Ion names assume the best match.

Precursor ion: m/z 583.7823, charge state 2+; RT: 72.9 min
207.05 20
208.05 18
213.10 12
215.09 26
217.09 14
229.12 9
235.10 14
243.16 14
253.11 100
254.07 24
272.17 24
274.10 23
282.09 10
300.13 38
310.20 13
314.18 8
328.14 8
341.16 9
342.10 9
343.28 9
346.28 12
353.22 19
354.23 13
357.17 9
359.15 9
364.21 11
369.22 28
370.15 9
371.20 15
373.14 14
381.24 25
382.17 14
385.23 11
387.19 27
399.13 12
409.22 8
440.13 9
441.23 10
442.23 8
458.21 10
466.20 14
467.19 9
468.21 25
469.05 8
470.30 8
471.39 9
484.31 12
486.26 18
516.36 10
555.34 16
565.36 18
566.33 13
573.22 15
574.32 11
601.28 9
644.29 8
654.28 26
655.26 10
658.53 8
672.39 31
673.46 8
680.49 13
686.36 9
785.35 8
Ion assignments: y2 253.11, b3 300.13, b4 399.13, b5 486.26, b6 601.28, b7 672.39, b8 785.35, b3-H2O 282.09, b4-H2O 381.24, b5-H2O 468.21, b7-H2O 654.28, a3 272.17, a4 371.20, b5-H2O isotope 469.05, b7-H2O isotope 655.26, b7 isotope 673.46
Candidate sequences: {"EGLVSDAIESF": "confident"}
Mods: none; Molecular formula: C51H79N11O20; Monoisotopic mass: 1165.5503 Da; Intensity explained: 37%; Cleavages seen: 7 of 10; Precursor neutral mass: 1165.550 Da; Order taken from the database: E1-L3, S10-F11

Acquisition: Sample from Arabidopsis thaliana. Sample conditions: genotype: DCS6 overexpression (YFP tag); treatment: immunoprecipitation bait DCS6 (YFP tag). Digestion: trypsin. MS2 spectra: HCD, acquired on Orbitrap Fusion. Fragment tolerance: 0.5 m/z.